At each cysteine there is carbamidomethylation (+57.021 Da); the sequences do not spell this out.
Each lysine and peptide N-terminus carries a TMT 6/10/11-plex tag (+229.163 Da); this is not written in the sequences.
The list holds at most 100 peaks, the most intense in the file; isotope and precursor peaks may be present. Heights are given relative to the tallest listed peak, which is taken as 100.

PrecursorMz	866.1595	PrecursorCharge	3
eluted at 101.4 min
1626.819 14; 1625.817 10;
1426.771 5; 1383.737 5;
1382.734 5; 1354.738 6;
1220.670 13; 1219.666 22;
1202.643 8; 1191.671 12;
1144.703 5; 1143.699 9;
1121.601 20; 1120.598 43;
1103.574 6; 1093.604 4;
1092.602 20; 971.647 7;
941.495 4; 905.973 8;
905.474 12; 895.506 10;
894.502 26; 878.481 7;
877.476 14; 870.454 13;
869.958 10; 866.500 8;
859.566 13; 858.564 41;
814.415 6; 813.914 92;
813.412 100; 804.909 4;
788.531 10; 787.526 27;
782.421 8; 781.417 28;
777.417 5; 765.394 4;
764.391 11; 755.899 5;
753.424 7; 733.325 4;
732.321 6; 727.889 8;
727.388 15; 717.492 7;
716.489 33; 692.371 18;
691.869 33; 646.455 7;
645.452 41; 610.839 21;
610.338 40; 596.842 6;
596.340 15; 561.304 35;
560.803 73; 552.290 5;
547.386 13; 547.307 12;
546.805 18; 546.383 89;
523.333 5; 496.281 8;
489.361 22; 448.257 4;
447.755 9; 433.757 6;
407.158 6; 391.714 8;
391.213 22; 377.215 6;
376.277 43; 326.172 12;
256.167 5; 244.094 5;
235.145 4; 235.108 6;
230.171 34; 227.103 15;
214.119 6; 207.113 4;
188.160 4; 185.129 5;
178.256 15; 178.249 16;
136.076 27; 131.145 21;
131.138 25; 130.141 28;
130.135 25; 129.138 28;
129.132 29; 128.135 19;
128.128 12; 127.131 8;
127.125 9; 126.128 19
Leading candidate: HREEIPEVYAGDIAAAVGLK
Certainty: very high, 99%
Other possibilities: -
Mods: only the fixed ones
Precursor mass error: +5.4 ppm
Intensity explained: 92%
Protein's organism: Desulfitobacterium hafniense
Observed mass: 2595.457 Da
Peptide ends: one end was not made by the enzyme
Ion assignments: 376.277 is y1, 489.361 is y2, 546.383 is y3, 645.452 is y4, 716.489 is y5, 787.526 is y6, 858.564 is y7, 971.647 is y8, 1143.699 is y10, 523.333 is b2, 781.417 is b4, 391.213 is b4^2, 894.502 is b5, 447.755 is b5^2, 496.281 is b6^2, 1120.598 is b7, 560.803 is b7^2, 1219.666 is b8, 610.338 is b8^2, 1382.734 is b9, 691.869 is b9^2, 727.388 is b10^2, 755.899 is b11^2, 1625.817 is b12, 813.412 is b12^2, 869.958 is b13^2, 905.474 is b14^2, 764.391 is b4-NH3, 877.476 is b5-NH3, 1103.574 is b7-NH3, 552.290 is b7-NH3^2, 1202.643 is b8-NH3, 753.424 is a4, 1092.602 is a7, 1191.671 is a8, 1354.738 is a9, 185.129 is int(IA), 207.113 is int(YA-CO), 214.119 is int(AAA), 227.103 is int(PE), 235.108 is int(YA), 244.094 is int(AGD), 256.167 is int(IAA), 326.172 is int(PEV), 407.158 is int(YAGD), 136.076 is immonium Y, 230.171 is cleaved tag, 126.128 is reporter, 127.125 is reporter, 127.131 is reporter, 128.128 is reporter, 128.135 is reporter, 129.132 is reporter, 129.138 is reporter, 130.135 is reporter, 130.141 is reporter, 131.138 is reporter, 131.145 is reporter, 391.714 is b4^2+i, 448.257 is b5^2+i, 547.386 is y3+i, 561.304 is b7^2+i, 610.839 is b8^2+i, 646.455 is y4+i, 692.371 is b9^2+i, 717.492 is y5+i, 727.889 is b10^2+i, 765.394 is b4-NH3+i, 782.421 is b4+i, 788.531 is y6+i, 813.914 is b12^2+i, 814.415 is b12^2+2i, 859.566 is y7+i, 870.454 is b13^2+i, 878.481 is b5-NH3+i, 895.506 is b5+i, 905.973 is b14^2+i, 1093.604 is a7+i, 1121.601 is b7+i, 1144.703 is y10+i, 1220.670 is b8+i, 1383.737 is b9+i, 1626.819 is b12+i

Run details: In terms of species, the sample is from Desulfitobacterium hafniense DCB-2. The digest was prepared with trypsin. Spectra were acquired by HCD fragmentation; the instrument was Orbitrap Fusion Lumos.